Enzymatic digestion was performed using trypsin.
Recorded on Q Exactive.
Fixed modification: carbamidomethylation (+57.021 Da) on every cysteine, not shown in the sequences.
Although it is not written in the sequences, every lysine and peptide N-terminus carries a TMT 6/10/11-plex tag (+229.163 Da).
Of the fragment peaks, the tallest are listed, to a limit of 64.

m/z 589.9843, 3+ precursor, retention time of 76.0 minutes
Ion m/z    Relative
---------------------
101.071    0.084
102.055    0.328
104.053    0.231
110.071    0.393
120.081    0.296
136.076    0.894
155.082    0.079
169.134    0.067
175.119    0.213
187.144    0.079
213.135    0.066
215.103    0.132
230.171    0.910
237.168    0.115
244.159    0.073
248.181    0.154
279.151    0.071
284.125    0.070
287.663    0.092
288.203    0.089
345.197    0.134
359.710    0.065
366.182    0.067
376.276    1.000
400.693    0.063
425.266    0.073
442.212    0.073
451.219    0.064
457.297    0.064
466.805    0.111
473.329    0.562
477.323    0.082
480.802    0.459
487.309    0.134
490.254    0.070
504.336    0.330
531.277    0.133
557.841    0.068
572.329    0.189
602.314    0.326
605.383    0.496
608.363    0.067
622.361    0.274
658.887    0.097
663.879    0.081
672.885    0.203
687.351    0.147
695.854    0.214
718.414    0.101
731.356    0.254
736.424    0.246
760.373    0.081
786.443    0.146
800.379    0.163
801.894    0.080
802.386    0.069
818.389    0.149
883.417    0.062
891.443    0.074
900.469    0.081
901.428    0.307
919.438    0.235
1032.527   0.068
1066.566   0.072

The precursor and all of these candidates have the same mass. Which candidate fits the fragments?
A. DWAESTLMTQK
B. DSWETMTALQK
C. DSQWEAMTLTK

DWAESTLMTQK (A).

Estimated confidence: very strong, 99%
Assigned peaks: 376.276: y1 | 504.336: y2 | 605.383: y3 | 736.424: y4 | 345.197: b1 | 531.277: b2 | 602.314: b3 | 731.356: b4 | 818.389: b5 | 919.438: b6 | 1032.527: b7 | 487.309: y2-NH3 | 244.159: y2-NH3^2+ | 718.414: y4-H2O | 359.710: y4-H2O^2+ | 800.379: b5-H2O | 901.428: b6-H2O | 891.443: a6 | 101.071: Q immonium | 102.055: E immonium | 104.053: M immonium | 230.171: cleaved tag